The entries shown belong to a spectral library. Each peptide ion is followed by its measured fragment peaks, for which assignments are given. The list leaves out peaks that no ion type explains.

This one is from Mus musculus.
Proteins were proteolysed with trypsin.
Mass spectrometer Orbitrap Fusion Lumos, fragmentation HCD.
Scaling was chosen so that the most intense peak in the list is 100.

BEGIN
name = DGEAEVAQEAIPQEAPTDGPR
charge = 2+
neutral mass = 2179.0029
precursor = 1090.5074
|| ProductMz || I (%) || Annotation ||
|| 201.0858 || 2.38 || int(EA) ||
|| 258.1077 || 3.61 || int(QE) ||
|| 302.0970 || 4.12 || b3 ||
|| 329.1446 || 5.15 || int(AQE) ||
|| 329.1919 || 30.10 || y3 ||
|| 373.1364 || 5.55 || b4 ||
|| 428.2151 || 2.47 || int(EVAQ) ||
|| 484.1703 || 3.26 || b5-H2O ||
|| 502.1780 || 9.52 || b5 ||
|| 583.2368 || 2.49 || b6-H2O ||
|| 601.2455 || 10.81 || b6 ||
|| 642.3213 || 13.65 || y6 ||
|| 654.2708 || 3.19 || b7-H2O ||
|| 672.2865 || 6.61 || b7 ||
|| 713.3588 || 10.64 || y7 ||
|| 800.3449 || 4.42 || b8 ||
|| 929.3795 || 11.10 || b9 ||
|| 982.4099 || 5.48 || b10-H2O ||
|| 983.4006 || 2.70 || b10-NH3 ||
|| 1000.4218 || 16.41 || b10 ||
|| 1067.5115 || 100.00 || y10 ||
|| 1113.5245 || 3.36 || b11 ||
|| 1180.5911 || 7.53 || y11 ||
|| 1251.6315 || 9.84 || y12 ||
|| 1380.6836 || 3.91 || y13 ||
|| 1508.7539 || 2.31 || y14 ||
|| 1579.7694 || 4.80 || y15 ||
END
Confidence: secure

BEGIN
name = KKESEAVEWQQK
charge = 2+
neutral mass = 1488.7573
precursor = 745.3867
|| ProductMz || I (%) || Annotation ||
|| 129.1012 || 55.67 || y1-H2O ||
|| 130.0859 || 9.59 || y1-NH3 ||
|| 147.1118 || 19.85 || y1 ||
|| 229.1170 || 22.90 || int(VE) ||
|| 257.1598 || 44.42 || y2-H2O ||
|| 257.1960 || 20.56 || b2 ||
|| 258.1436 || 83.33 || y2-NH3 ||
|| 275.1700 || 100.00 || y2 ||
|| 385.2192 || 11.17 || y3-H2O ||
|| 386.2026 || 62.62 || y3-NH3 ||
|| 403.2315 || 10.89 || y3 ||
|| 589.3089 || 21.14 || y4 ||
|| 602.3106 || 8.23 || b5 ||
|| 608.2936 || 7.20 || b10(2+) ||
|| 672.3333 || 8.60 || b11(2+) ||
|| 672.8346 || 13.96 || y11-NH3(2+) ||
|| 673.3498 || 13.47 || b6 ||
|| 681.3369 || 33.73 || y11(2+) ||
|| 718.3503 || 17.06 || y5 ||
|| 736.3777 || 13.11 || p-H2O(2+) ||
|| 736.8766 || 23.39 || p-NH3(2+) ||
|| 772.4171 || 17.66 || b7 ||
|| 817.4125 || 10.17 || y6 ||
|| 888.4589 || 18.64 || y7 ||
|| 901.4662 || 19.21 || b8 ||
|| 1087.5356 || 18.95 || b9 ||
|| 1104.5350 || 25.72 || y9 ||
|| 1215.5928 || 18.18 || b10 ||
|| 1233.5703 || 37.13 || y10 ||
|| 1344.6268 || 6.51 || y11-NH3 ||
|| 1361.6619 || 7.94 || y11 ||
END
Confidence: secure

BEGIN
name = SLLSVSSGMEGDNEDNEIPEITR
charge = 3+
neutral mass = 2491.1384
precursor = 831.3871
|| ProductMz || I (%) || Annotation ||
|| 173.1275 || 10.23 || a2 ||
|| 175.1175 || 3.67 || y1 ||
|| 199.1798 || 2.20 || int(LL-CO) ||
|| 201.1224 || 14.34 || b2 ||
|| 227.1012 || 2.10 || int(PE) ||
|| 227.1743 || 2.15 || int(LL) ||
|| 244.0920 || 4.75 || int(NE) ||
|| 276.1653 || 4.64 || y2 ||
|| 308.1761 || 11.77 || y5(2+) ||
|| 314.2071 || 3.31 || b3 ||
|| 357.1738 || 1.55 || int(NEI) ||
|| 359.1187 || 2.31 || int(DNE) ||
|| 383.2278 || 9.16 || b4-H2O ||
|| 389.2504 || 5.68 || y3 ||
|| 401.2388 || 4.12 || b4 ||
|| 482.2984 || 4.72 || b5-H2O ||
|| 518.2947 || 4.17 || y4 ||
|| 615.3466 || 100.00 || y5 ||
|| 728.4311 || 15.77 || y6 ||
|| 857.4731 || 5.81 || y7 ||
|| 971.5189 || 5.86 || y8 ||
|| 991.4741 || 1.46 || b10 ||
|| 1086.5544 || 6.27 || y9 ||
END
Confidence: secure

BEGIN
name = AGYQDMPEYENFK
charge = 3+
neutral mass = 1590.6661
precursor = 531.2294
|| ProductMz || I (%) || Annotation ||
|| 120.0800 || 21.12 || imm F ||
|| 129.0648 || 13.99 || b2 ||
|| 129.1012 || 41.01 || y1-H2O ||
|| 136.0747 || 100.00 || imm Y ||
|| 147.1111 || 16.18 || y1 ||
|| 292.1277 || 23.65 || b3 ||
|| 294.1817 || 11.94 || y2 ||
|| 391.1963 || 10.65 || y3-NH3 ||
|| 407.1563 || 34.53 || int(YQD) ||
|| 408.2227 || 17.13 || y3 ||
|| 454.7079 || 10.88 || y7-H2O(2+) ||
|| 463.7158 || 48.45 || y7(2+) ||
|| 535.2144 || 36.49 || b5 ||
|| 537.2667 || 16.47 || y4 ||
|| 700.3335 || 64.66 || y5 ||
|| 811.3622 || 19.69 || y6-H2O ||
|| 829.3727 || 28.31 || y6 ||
|| 926.4294 || 46.59 || y7 ||
END
Confidence: secure